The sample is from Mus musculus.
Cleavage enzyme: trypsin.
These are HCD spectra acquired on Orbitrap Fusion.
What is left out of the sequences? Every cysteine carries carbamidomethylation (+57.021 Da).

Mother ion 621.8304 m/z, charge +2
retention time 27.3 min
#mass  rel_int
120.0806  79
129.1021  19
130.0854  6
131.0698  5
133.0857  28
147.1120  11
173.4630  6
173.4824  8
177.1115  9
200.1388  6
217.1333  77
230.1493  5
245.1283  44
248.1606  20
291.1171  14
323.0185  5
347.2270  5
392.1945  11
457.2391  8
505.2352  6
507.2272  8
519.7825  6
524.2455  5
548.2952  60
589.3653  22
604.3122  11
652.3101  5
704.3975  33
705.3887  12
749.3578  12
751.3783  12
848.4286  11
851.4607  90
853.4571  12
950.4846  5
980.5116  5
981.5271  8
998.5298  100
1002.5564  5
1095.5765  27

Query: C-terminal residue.
K, lysine.

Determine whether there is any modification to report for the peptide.
Yes, modified as follows: a diglycine remnant of ubiquitin on K6.

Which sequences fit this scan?
#1 FPFFDK(+114.04)VTK	99%

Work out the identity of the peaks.
120.0806  imm F
129.1021  y1-H2O+
130.0854  y1-NH3+
147.1120  y1+
217.1333  a2+
230.1493  y2-H2O+
245.1283  b2+
248.1606  y2+
347.2270  y3+
392.1945  b3+
457.2391  int DK(+114.04)V
548.2952  y8++
589.3653  y4+
604.3122  int FDK(+114.04)V
652.3101  int FFDK(+114.04)
704.3975  y5+
749.3578  int PFFDK(+114.04)
848.4286  int PFFDK(+114.04)V
851.4607  y6+
980.5116  y7-H2O+
998.5298  y7+
1095.5765  y8+